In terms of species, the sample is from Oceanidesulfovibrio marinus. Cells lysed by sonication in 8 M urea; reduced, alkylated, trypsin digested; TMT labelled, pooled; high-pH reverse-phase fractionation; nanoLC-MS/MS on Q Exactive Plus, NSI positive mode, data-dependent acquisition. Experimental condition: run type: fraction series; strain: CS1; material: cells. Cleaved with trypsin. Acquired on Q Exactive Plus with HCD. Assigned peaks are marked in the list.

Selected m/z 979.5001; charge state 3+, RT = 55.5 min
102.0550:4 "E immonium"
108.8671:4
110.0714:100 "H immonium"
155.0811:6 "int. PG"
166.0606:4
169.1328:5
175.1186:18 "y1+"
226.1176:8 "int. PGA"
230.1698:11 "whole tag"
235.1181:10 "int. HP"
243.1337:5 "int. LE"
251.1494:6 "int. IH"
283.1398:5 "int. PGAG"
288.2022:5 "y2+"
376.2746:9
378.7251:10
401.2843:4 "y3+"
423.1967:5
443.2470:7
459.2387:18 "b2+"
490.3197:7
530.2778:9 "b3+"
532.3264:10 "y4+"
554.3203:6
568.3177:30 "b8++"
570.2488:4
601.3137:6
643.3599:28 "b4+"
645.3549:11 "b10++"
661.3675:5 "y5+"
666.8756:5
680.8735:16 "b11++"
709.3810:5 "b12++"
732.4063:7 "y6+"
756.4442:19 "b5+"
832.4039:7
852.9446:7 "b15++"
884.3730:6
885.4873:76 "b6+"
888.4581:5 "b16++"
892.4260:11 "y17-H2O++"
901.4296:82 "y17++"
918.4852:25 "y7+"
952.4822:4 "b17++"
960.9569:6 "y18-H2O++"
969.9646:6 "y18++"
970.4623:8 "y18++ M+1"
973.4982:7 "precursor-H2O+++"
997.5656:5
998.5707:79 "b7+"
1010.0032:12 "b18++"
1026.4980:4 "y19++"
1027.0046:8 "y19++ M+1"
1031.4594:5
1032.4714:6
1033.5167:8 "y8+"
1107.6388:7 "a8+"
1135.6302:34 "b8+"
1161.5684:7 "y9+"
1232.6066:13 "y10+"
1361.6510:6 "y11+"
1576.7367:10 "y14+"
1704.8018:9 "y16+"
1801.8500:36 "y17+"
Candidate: [+229.1629]-NDAILEIHPGAGGTEAQDWAEMLLR
Estimated confidence: 0.99
Elemental formula: C125[13C]4H203N34[15N]O41S; Calculated monoisotopic mass: 2935.4701 Da; Error: +2.8 ppm; Backbone bonds with an ion: 22 of 24; From protein: Peptide chain release factor 2 (prfB, A0A6P1ZCF1); Organism: Oceanidesulfovibrio marinus